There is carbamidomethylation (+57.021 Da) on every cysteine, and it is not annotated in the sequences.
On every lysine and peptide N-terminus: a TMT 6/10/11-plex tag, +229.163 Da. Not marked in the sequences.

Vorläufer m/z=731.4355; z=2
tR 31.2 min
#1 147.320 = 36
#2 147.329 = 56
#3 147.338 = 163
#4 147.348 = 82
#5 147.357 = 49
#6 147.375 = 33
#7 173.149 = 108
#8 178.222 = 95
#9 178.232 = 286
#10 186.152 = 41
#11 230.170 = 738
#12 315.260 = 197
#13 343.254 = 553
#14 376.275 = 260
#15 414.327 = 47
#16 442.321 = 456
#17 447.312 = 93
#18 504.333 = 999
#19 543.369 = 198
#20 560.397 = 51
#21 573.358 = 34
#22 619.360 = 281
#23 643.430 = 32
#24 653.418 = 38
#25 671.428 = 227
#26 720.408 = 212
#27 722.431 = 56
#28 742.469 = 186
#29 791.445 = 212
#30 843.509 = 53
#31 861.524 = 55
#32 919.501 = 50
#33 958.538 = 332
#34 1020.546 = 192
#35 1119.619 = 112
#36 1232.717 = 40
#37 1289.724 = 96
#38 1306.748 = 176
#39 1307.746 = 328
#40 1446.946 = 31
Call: LVTQATN[Deamidated]GAK [almost certain, 99%]
Chemical formula: C58[13C]8H114N14[15N]2O20 | Monoisotopic mass: 1460.8604 Da | Mass error: -2.7 ppm | Explained intensity: 76% | Source protein: Spermatogenesis-associated protein 20 (Spata20, Q6T393) | Location: 531-540 | Organism: Rattus norvegicus | Observed mass: 1460.856 Da
Annotated peaks:
mz,ion
376.275,y1
447.312,y2
504.333,y3
619.360,y4
720.408,y5
791.445,y6
919.501,y7
1020.546,y8
1119.619,y9
343.254,b1
442.321,b2
543.369,b3
671.428,b4
742.469,b5
843.509,b6
958.538,b7
653.418,b4-H2O
315.260,a1
414.327,a2
643.430,a4
722.431,parent-H2O^2
230.170,cleaved tag

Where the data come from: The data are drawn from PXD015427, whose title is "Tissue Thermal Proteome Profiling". Species of origin: Rattus norvegicus. Heated tissue or blood lysates processed with modified SP3, trypsin digestion, TMT10 labelling; shotgun LC-MS/MS on Q Exactive and Orbitrap Fusion Lumos. The peptides come from proteins digested with trypsin. Fragmentation method: HCD.